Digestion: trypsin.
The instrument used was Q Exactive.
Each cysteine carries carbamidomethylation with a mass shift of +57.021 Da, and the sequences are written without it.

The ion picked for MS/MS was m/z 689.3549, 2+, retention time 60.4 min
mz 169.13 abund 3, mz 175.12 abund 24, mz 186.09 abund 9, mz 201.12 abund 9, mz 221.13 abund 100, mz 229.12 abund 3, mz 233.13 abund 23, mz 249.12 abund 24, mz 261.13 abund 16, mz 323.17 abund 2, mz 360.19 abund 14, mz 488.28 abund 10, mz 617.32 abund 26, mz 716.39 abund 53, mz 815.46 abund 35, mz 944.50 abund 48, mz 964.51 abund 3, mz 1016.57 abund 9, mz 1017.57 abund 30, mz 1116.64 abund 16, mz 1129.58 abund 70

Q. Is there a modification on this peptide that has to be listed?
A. Nope.

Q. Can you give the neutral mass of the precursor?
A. Neutral mass = 2 × (m/z − 1.00728) = 1376.695 Da.

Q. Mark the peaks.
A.
mz,ion
175.12,y1 +R
488.28,y4 +ELA
617.32,y5 +E
716.39,y6 +V
815.46,y7 +V
944.50,y8 +E
1129.58,y10 +GQ
249.12,b2 +TF
221.13,a2
186.09,internal GQ
201.12,internal EV-CO
229.12,internal EV

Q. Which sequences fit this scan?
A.
1) TFGQEVVEELAR, almost certain